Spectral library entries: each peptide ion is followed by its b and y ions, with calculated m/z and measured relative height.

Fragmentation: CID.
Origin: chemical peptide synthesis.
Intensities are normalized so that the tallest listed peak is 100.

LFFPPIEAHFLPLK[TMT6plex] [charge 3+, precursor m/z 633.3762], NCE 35
> (245.18, 1) (y2++)
> (261.16, 12) (b2)
> (293.71, 6) (y3++)
> (376.28, 4) (y1)
> (408.23, 7) (b3)
> (489.36, 2) (y2)
> (492.32, 1) (y6++)
> (505.28, 1) (b4)
> (526.78, 5) (b9++)
> (527.83, 3) (y7++)
> (586.41, 13) (y3)
> (592.36, 2) (y8++)
> (600.32, 2) (b10++)
> (602.33, 2) (b5)
> (656.86, 5) (b11++)
> (697.42, 14) (y10++)
> (699.50, 1) (y4)
> (705.38, 1) (b12++)
> (745.95, 100) (y11++)
> (761.93, 1) (b13++)
> (819.48, 75) (y12++)
> (893.02, 2) (y13++)
> (1052.56, 1) (b9)

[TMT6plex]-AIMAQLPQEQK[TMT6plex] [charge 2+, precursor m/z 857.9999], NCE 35
> (301.21, 10) (b1)
> (376.28, 12) (y1)
> (414.29, 19) (b2)
> (486.29, 3) (y6++)
> (504.33, 19) (y2)
> (545.33, 21) (b3)
> (616.37, 23) (b4)
> (633.38, 20) (y3)
> (744.43, 100) (b5)
> (761.44, 6) (y4)
> (954.56, 1) (b7)
> (971.57, 23) (y6)
> (1082.62, 8) (b8)
> (1099.63, 11) (y7)
> (1170.67, 20) (y8)
> (1211.67, 9) (b9)
> (1301.71, 19) (y9)
> (1339.72, 6) (b10)
> (1414.79, 8) (y10)

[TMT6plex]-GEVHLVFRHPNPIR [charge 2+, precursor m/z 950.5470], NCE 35
> (416.23, 15) (b2)
> (445.26, 8) (y7++)
> (499.30, 4) (y4)
> (515.30, 15) (b3)
> (518.79, 8) (y8++)
> (568.33, 8) (y9++)
> (584.35, 4) (b8++)
> (596.35, 23) (y5)
> (624.87, 8) (y10++)
> (652.36, 23) (b4)
> (693.40, 12) (y11++)
> (701.40, 12) (b10++)
> (733.41, 62) (y6)
> (742.93, 42) (y12++)
> (758.42, 27) (b11++)
> (765.45, 19) (b5)
> (806.95, 31) (b12++)
> (807.45, 4) (y13++)
> (863.49, 96) (b13++)
> (864.51, 100) (b6)
> (889.51, 15) (y7)
> (1011.58, 12) (b7)
> (1036.58, 8) (y8)
> (1135.65, 4) (y9)
> (1167.68, 12) (b8)
> (1248.73, 4) (y10)
> (1304.74, 19) (b9)
> (1385.79, 4) (y11)
> (1515.84, 8) (b11)
> (1725.97, 35) (b13)

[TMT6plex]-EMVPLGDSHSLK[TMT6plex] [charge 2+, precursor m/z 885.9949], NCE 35
> (359.21, 16) (b1)
> (376.28, 11) (y1)
> (489.36, 9) (y2)
> (490.25, 40) (b2)
> (576.39, 11) (y3)
> (589.32, 56) (b3)
> (591.84, 7) (y9++)
> (641.82, 2) (b10++)
> (706.89, 4) (y11++)
> (713.45, 4) (y4)
> (799.46, 11) (b5)
> (800.48, 47) (y5)
> (856.48, 4) (b6)
> (915.51, 4) (y6)
> (971.51, 36) (b7)
> (972.53, 16) (y7)
> (1058.54, 4) (b8)
> (1085.62, 2) (y8)
> (1182.67, 100) (y9)
> (1195.60, 7) (b9)
> (1281.74, 9) (y10)
> (1282.63, 7) (b10)
> (1395.71, 4) (b11)
> (1412.78, 9) (y11)

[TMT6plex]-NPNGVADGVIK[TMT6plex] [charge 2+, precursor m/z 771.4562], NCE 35
> (344.21, 31) (b1)
> (376.28, 23) (y1)
> (441.27, 3) (b2)
> (489.36, 17) (y2)
> (555.31, 6) (b3)
> (588.43, 3) (y3)
> (599.85, 5) (y10++)
> (612.33, 7) (b4)
> (645.45, 100) (y4)
> (711.40, 18) (b5)
> (760.48, 9) (y5)
> (782.44, 5) (b6)
> (831.51, 20) (y6)
> (897.46, 75) (b7)
> (930.58, 3) (y7)
> (954.48, 4) (b8)
> (987.60, 8) (y8)
> (1053.55, 12) (b9)
> (1101.65, 2) (y9)
> (1166.64, 14) (b10)
> (1198.70, 41) (y10)

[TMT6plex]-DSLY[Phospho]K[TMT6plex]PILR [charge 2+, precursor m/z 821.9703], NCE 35
> (288.20, 8) (y2)
> (345.20, 31) (b1)
> (428.30, 2) (y5++)
> (432.23, 6) (b2)
> (498.34, 17) (y4)
> (545.31, 3) (b3)
> (573.30, 2) (b5++)
> (606.36, 3) (y7++)
> (649.88, 100) (y8++)
> (678.37, 4) (b7++)
> (734.91, 21) (b8++)
> (788.34, 4) (b4)
> (855.60, 7) (y5)
> (1098.63, 6) (y6)
> (1145.60, 12) (b5)
> (1211.71, 4) (y7)
> (1298.74, 44) (y8)
> (1355.74, 11) (b7)
> (1468.82, 14) (b8)

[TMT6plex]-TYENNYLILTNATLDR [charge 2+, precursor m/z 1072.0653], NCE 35
> (331.22, 3) (b1)
> (403.23, 6) (y3)
> (494.28, 18) (b2)
> (565.33, 12) (y10++)
> (575.31, 21) (y5)
> (623.32, 36) (b3)
> (689.36, 6) (y6)
> (737.37, 36) (b4)
> (790.41, 48) (y7)
> (825.43, 9) (y14++)
> (851.41, 45) (b5)
> (903.49, 100) (y8)
> (906.96, 6) (y15++)
> (1014.47, 88) (b6)
> (1016.57, 67) (y9)
> (1127.56, 88) (b7)
> (1129.66, 42) (y10)
> (1240.64, 64) (b8)
> (1292.72, 21) (y11)
> (1353.73, 42) (b9)
> (1406.76, 21) (y12)
> (1454.77, 21) (b10)
> (1520.81, 30) (y13)
> (1649.85, 9) (y14)
> (1740.90, 12) (b13)
> (1812.91, 15) (y15)
> (1969.01, 33) (b15)

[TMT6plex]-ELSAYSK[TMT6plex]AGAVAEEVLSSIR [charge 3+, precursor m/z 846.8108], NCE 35
> (288.20, 2) (y2)
> (359.21, 26) (b1)
> (375.24, 3) (y3)
> (462.27, 9) (y4)
> (472.30, 16) (b2)
> (559.33, 18) (b3)
> (575.35, 9) (y5)
> (587.33, 1) (y11++)
> (619.36, 24) (b7++)
> (630.37, 17) (b4)
> (651.36, 2) (y13++)
> (654.88, 23) (b8++)
> (674.42, 30) (y6)
> (683.39, 48) (b9++)
> (718.91, 100) (b10++)
> (768.45, 90) (b11++)
> (793.43, 20) (b5)
> (803.46, 51) (y7)
> (829.99, 12) (y14++)
> (868.49, 47) (b13++)
> (873.50, 25) (y15++)
> (880.46, 10) (b6)
> (932.50, 68) (y8)
> (955.03, 28) (y16++)
> (982.54, 61) (b15++)
> (990.55, 21) (y17++)
> (1003.54, 48) (y9)
> (1034.07, 51) (y18++)
> (1039.08, 33) (b16++)
> (1082.60, 16) (b17++)
> (1090.61, 60) (y19++)
> (1102.61, 27) (y10)
> (1126.11, 3) (b18++)
> (1173.65, 19) (y11)
> (1182.66, 24) (b19++)
> (1230.67, 36) (y12)
> (1237.72, 3) (b7)
> (1301.71, 22) (y13)
> (1308.76, 2) (b8)
> (1436.81, 1) (b10)
> (1535.88, 2) (b11)
> (1606.92, 1) (b12)
> (1746.00, 1) (y15)

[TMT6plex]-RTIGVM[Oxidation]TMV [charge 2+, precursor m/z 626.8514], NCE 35
> (249.13, 2) (y2)
> (378.75, 2) (b5++)
> (386.27, 2) (b1)
> (452.27, 6) (b6++)
> (487.32, 2) (b2)
> (497.21, 3) (y4)
> (502.79, 16) (b7++)
> (568.31, 54) (b8++)
> (596.28, 100) (y5)
> (600.40, 5) (b3)
> (756.49, 5) (b5)
> (867.43, 1) (y8)
> (903.53, 3) (b6)
> (1004.58, 2) (b7)

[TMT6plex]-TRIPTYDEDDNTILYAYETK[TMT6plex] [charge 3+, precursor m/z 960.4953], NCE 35
> (376.28, 10) (y1)
> (477.32, 26) (y2)
> (487.32, 3) (b2)
> (502.27, 2) (y6++)
> (538.80, 19) (b7++)
> (558.81, 2) (y7++)
> (600.40, 4) (b3)
> (603.32, 5) (b8++)
> (606.37, 28) (y3)
> (660.84, 21) (b9++)
> (718.35, 38) (b10++)
> (769.43, 68) (y4)
> (775.37, 9) (b11++)
> (780.41, 1) (y11++)
> (798.50, 1) (b5)
> (825.89, 35) (b12++)
> (837.92, 1) (y12++)
> (840.47, 65) (y5)
> (882.44, 49) (b13++)
> (938.98, 56) (b14++)
> (1003.53, 64) (y6)
> (1020.51, 100) (b15++)
> (1056.03, 55) (b16++)
> (1076.59, 8) (b7)
> (1116.61, 46) (y7)
> (1137.56, 35) (b17++)
> (1140.54, 2) (y17++)
> (1202.08, 42) (b18++)
> (1205.64, 2) (b8)
> (1229.70, 9) (y8)
> (1252.61, 15) (b19++)
> (1320.66, 4) (b9)
> (1330.75, 3) (y9)
> (1435.69, 4) (b10)
> (1444.79, 10) (y10)
> (1549.73, 2) (b11)
> (1559.82, 5) (y11)
> (1650.78, 2) (b12)
> (1763.86, 4) (b13)
> (1803.89, 3) (y13)
> (1876.95, 3) (b14)

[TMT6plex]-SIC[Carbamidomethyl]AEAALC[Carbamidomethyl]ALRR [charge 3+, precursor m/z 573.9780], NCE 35
> (175.12, 11) (y1)
> (258.17, 2) (y4++)
> (317.20, 5) (b1)
> (331.22, 6) (y2)
> (338.19, 4) (y5++)
> (394.73, 6) (y6++)
> (430.29, 14) (b2)
> (444.30, 6) (y3)
> (465.77, 56) (y8++)
> (515.34, 9) (y4)
> (530.29, 78) (y9++)
> (565.81, 6) (y10++)
> (590.32, 16) (b3)
> (645.82, 10) (y11++)
> (661.35, 21) (b4)
> (675.37, 8) (y5)
> (702.37, 14) (y12++)
> (773.41, 100) (b12++)
> (788.46, 39) (y6)
> (790.40, 38) (b5)
> (859.49, 3) (y7)
> (861.43, 13) (b6)
> (930.53, 2) (y8)
> (932.47, 17) (b7)
> (1045.55, 4) (b8)
> (1205.59, 1) (b9)
> (1389.71, 2) (b11)

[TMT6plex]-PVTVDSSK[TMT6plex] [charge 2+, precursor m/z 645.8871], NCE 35
> (327.22, 3) (b1)
> (333.19, 3) (y4++)
> (376.28, 43) (y1)
> (426.29, 28) (b2)
> (433.25, 7) (y6++)
> (463.31, 11) (y2)
> (482.78, 30) (y7++)
> (527.34, 22) (b3)
> (550.34, 100) (y3)
> (626.41, 22) (b4)
> (665.37, 25) (y4)
> (741.43, 89) (b5)
> (764.44, 23) (y5)
> (828.47, 9) (b6)
> (865.48, 39) (y6)
> (915.50, 7) (b7)
> (964.55, 8) (y7)

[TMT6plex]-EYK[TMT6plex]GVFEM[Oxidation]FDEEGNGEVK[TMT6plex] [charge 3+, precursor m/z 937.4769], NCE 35
> (376.28, 40) (y1)
> (475.34, 40) (y2)
> (518.32, 20) (b5++)
> (591.85, 10) (b6++)
> (604.39, 20) (y3)
> (656.37, 60) (b7++)
> (661.41, 30) (y4)
> (729.89, 30) (b8++)
> (775.45, 10) (y5)
> (803.42, 40) (b9++)
> (832.47, 80) (y6)
> (860.94, 100) (b10++)
> (879.53, 20) (b3)
> (925.46, 40) (b11++)
> (961.52, 40) (y7)
> (989.98, 100) (b12++)
> (1018.49, 20) (b13++)
> (1075.51, 40) (b14++)
> (1090.56, 70) (y8)
> (1104.02, 10) (b15++)
> (1168.54, 50) (b16++)
> (1205.58, 30) (y9)
> (1218.08, 40) (b17++)
> (1226.61, 20) (y17++)
> (1499.69, 10) (y11)
> (1720.87, 10) (b10)

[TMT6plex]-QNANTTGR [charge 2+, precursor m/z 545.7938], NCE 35
> (175.12, 16) (y1)
> (232.14, 8) (y2)
> (274.64, 2) (y5++)
> (310.16, 1) (y6++)
> (333.19, 8) (y3)
> (358.23, 47) (b1)
> (434.24, 8) (y4)
> (472.27, 40) (b2)
> (619.32, 24) (y6)
> (657.35, 55) (b4)
> (733.36, 100) (y7)
> (758.40, 56) (b5)
> (859.45, 43) (b6)
> (916.47, 44) (b7)